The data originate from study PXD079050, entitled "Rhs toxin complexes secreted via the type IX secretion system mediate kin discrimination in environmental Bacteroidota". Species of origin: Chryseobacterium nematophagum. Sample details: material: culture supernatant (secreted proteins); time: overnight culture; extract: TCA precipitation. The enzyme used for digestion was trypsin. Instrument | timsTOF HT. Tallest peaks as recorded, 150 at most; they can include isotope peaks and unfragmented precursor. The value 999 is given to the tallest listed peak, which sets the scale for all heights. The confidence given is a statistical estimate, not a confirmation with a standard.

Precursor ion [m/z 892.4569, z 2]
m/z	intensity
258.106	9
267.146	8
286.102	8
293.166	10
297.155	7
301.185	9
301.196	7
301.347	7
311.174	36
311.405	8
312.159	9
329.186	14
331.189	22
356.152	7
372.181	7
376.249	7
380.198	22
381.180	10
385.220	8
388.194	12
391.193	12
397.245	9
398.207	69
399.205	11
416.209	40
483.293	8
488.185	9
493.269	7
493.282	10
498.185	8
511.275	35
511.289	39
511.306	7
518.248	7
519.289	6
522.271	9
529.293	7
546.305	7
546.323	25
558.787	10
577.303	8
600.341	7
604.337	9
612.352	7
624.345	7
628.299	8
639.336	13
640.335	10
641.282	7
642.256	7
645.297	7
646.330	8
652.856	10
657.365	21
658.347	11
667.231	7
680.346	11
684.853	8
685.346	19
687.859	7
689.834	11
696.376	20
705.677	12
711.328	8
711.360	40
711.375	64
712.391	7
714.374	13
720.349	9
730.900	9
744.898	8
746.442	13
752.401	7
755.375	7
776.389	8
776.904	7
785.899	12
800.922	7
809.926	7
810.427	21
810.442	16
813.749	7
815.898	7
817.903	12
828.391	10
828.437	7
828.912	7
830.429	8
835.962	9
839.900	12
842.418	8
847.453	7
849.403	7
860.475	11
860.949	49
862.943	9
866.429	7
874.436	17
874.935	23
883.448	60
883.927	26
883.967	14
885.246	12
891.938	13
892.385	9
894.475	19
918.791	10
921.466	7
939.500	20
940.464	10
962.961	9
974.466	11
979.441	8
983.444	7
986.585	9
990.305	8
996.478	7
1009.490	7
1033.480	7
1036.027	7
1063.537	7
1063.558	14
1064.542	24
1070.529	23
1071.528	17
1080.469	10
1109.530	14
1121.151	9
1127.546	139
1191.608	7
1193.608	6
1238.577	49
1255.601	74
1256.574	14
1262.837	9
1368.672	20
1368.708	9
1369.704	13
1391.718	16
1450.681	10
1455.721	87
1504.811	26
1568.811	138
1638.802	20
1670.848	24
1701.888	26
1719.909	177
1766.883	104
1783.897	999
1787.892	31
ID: NTLSLQGMEVSM[Oxidation]TTKK, probability 0.99
Formula: C73H130N20O27S2 | Calculated mass: 1782.8856 Da | Mass error: +7.7 ppm | Backbone bonds with an ion: 10 of 15 | Precursor neutral mass: 1782.899 Da
Peak labels:
a3 301.185
b3-H2O 311.174
b3-NH3 312.159
b3 329.186
b4-H2O 398.207
b4 416.209
b5-H2O 511.289
b5 529.293
y5 624.345
y11(2+) 628.299
b6-H2O 639.336
b6-H2O iso1 640.335
b6 657.365
y12(2+) 684.853
b7-H2O 696.376
y6 711.375
b7 714.374
y7-CH4SO 746.442
y14-NH3(2+) 776.389
y7 810.442
b8-NH3 828.391
parent-H2O(2+) 883.448
parent-NH3(2+) 883.927
y8-H2O 921.466
y8 939.500
b9 974.466
y9 1070.529
y9 iso1 1071.528
y10-H2O 1109.530
y10 1127.546
y11-CH4SO 1191.608
y11-NH3 1238.577
y11 1255.601
y12 1368.672
y13-CH4SO 1391.718
y13 1455.721
y14-CH4SO 1504.811
y14 1568.811
parent 1783.897